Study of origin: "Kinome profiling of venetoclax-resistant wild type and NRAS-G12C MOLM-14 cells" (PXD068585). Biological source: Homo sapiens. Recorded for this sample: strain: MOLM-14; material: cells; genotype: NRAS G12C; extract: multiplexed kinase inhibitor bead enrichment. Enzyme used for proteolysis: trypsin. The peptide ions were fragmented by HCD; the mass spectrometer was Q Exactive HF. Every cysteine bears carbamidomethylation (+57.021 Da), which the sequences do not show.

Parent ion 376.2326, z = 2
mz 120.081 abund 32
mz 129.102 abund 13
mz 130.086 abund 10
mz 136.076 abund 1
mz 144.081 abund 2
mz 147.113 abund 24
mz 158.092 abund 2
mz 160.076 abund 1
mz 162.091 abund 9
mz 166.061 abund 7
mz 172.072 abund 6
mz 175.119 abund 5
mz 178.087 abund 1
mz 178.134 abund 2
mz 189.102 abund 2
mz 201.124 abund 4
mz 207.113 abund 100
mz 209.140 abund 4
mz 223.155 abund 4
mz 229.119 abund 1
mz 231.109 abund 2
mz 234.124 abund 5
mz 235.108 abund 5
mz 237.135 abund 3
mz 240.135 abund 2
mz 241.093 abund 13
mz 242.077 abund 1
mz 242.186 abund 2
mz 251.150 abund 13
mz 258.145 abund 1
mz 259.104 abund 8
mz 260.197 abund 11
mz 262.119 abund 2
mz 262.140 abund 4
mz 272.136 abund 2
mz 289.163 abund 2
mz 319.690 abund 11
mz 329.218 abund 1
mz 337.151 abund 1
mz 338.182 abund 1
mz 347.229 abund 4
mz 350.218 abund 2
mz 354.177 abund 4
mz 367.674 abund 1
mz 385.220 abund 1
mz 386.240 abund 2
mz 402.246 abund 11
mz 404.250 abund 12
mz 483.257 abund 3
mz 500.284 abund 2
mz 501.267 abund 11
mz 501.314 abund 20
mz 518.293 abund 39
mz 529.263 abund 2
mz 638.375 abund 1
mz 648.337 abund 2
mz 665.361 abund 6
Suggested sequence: LHVLGGR
Match probability: 95%
Modified residues: none
Elemental formula: C33H58N12O8
Calculated monoisotopic mass: 750.4501 Da
Precursor mass error: +0.8 ppm
Explained intensity: 17%
Bond coverage: 5 of 6
Order taken from the database: none
Fragment matches: {"y1-NH3": 158.092, "y1": 175.119, "a2": 223.155, "b2": 251.150, "y3-NH3": 272.136, "y3": 289.163, "y6++": 319.690, "b3": 350.218, "y4-NH3": 385.220, "y4": 402.246, "y5": 501.314, "y6": 638.375}